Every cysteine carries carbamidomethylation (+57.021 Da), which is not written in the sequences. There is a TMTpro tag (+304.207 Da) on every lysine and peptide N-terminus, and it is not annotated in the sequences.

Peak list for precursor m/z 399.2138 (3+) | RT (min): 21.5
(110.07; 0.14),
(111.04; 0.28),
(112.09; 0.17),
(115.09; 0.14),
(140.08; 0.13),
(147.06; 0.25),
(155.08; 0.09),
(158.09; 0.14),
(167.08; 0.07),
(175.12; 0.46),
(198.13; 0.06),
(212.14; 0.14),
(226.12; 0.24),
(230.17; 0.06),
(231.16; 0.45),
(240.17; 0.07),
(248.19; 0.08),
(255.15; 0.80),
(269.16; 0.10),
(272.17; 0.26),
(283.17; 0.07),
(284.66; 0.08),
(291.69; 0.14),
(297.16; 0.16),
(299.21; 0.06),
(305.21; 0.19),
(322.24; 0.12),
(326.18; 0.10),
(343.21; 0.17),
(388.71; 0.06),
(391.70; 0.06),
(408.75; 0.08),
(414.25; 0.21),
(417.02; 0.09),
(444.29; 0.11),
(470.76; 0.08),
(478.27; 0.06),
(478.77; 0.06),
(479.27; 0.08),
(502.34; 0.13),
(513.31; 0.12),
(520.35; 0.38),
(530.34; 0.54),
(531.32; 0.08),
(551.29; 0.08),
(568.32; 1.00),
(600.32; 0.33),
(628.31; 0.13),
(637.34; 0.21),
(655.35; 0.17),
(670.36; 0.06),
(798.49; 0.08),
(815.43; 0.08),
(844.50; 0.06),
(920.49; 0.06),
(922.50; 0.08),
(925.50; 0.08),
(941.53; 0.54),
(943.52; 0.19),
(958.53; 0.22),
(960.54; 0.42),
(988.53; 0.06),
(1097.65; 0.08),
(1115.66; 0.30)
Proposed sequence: RS[+79.9663]PGAAPR
Posterior probability: 99%
Precursor error: +0.0 ppm | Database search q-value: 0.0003 | Protein match: Intron Large complex component GCFC2 (Gcfc2, Q8BKT3) | Protein positions: 65-72 | Organism: Mus musculus
Explained peaks: 175.12 y1; 272.17 y2; 343.21 y3; 414.25 y4; 568.32 y6; 284.66 y6(2+); 231.16 b1(2+); 628.31 b2; 391.70 b4(2+); 158.09 y1-NH3; 255.15 y2-NH3; 326.18 y3-NH3; 551.29 y6-NH3; 637.34 y7-H3PO4; 530.34 b2-H3PO4; 600.32 a2; 155.08 internal-PG; 226.12 internal-PGA; 297.16 internal-PGAA; 112.09 immonium R-NH3; 305.21 cleaved tag

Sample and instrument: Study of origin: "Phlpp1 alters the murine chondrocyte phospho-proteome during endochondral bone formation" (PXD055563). The sample analysed here came from Mus musculus. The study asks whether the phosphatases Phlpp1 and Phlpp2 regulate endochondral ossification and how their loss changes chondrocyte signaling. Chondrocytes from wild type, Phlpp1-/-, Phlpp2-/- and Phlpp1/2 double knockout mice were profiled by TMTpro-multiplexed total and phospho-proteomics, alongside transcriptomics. Recorded for this sample: material: chondrocytes; extract: phosphopeptide enriched (Fe-NTA); fraction: 12. The protease here was trypsin. What were the spectra measured on? Orbitrap Fusion Lumos.